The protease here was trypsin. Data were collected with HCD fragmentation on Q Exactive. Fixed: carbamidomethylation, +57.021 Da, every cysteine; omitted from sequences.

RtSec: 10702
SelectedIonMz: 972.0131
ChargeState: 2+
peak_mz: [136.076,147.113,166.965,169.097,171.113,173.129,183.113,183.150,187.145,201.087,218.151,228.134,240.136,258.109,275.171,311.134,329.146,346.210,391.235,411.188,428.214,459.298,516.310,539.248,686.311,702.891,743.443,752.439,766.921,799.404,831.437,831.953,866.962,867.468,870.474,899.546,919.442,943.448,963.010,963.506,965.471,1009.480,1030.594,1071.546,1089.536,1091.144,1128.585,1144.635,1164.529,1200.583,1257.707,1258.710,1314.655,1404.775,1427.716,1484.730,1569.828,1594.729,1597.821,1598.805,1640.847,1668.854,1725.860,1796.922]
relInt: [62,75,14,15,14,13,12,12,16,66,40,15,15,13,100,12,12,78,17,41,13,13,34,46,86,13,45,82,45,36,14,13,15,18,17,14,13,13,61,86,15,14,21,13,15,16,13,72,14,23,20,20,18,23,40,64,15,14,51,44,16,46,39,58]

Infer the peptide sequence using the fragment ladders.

The precursor ion at m/z 972.0131 carries charge 2+, so its neutral mass is 1942.012 Da.

The y-ion series, read from the C-terminus, with a start of 19.018 (water plus a proton):
y1 147.113: +128.095 = K
y2 218.151: +71.038 = A
y3 275.171: +57.020 = G
y4 346.210: +71.039 = A
y5 459.298: +113.088 = L/I
y6 516.310: +57.012 = G
y(n) 743.443: +227.133 = a gap that fits A + R, or L/I + N, or Q + V (order open)
y(n) 899.546: +156.103 = R
y(n) 1030.594: +131.048 = M
y(n) 1144.635: +114.041 = N
y(n) 1257.707: +113.072 = L/I
y(n) 1404.775: +147.068 = F
Last y ion to MH+: 538.24 = a stretch that the mass alone does not identify

With a proton (1.007) as the starting point, the b ladder from the N-terminus reads:
b(n) 411.188: +410.181 = a stretch that the mass alone does not identify
b(n) 539.248: +128.060 = Q
b(n) 686.311: +147.063 = F
b(n) 799.404: +113.093 = L/I
b(n) 1200.583: +401.179 = a stretch that the mass alone does not identify
b(n) 1427.716: +227.133 = a gap that fits A + R, or L/I + N, or Q + V (order open)
b(n) 1484.730: +57.014 = G
b(n) 1597.821: +113.091 = L/I
b(n) 1668.854: +71.033 = A
b(n) 1725.860: +57.006 = G
From the last b ion to the whole peptide (MH+, less water): 199.15 = a gap that fits A + K (order open)

Combined: [410.181]QFLNMR[227.133]GLAGAK. These steps give only the mass of each gap. Mass does not tell L from I, so L stands for either.

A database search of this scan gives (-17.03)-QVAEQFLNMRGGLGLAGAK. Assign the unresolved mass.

(-17.03)-QVAE accounts for the 410.181 gap (calc. 410.180).
GGL accounts for the 227.133 gap (calc. 227.127).
Its calculated mass is 1942.009 Da, and the precursor gives 1942.012.

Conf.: 0.99
Assigned peaks: 147.113 is y1; 218.151 is y2; 275.171 is y3; 346.210 is y4; 459.298 is y5; 516.310 is y6; 743.443 is y9; 899.546 is y10; 1030.594 is y11; 1144.635 is y12; 1257.707 is y13; 1404.775 is y14; 702.891 is y14++; 766.921 is y15++; 831.437 is y16++; 866.962 is y17++; 411.188 is b4; 539.248 is b5; 686.311 is b6; 799.404 is b7; 1200.583 is b10; 1427.716 is b13; 1484.730 is b14; 1597.821 is b15; 1668.854 is b16; 1725.860 is b17; 1796.922 is b18; 183.113 is a2; 1569.828 is a15; 963.010 is p-H2O++; 963.506 is p-NH3++; 171.113 is int(VA); 201.087 is int(AE); 228.134 is int(LN); 258.109 is int(EQ); 311.134 is int(AEQ-H2O); 329.146 is int(AEQ); 428.214 is int(VAEQ); 867.468 is y17++ M+1; 1258.710 is y13 M+1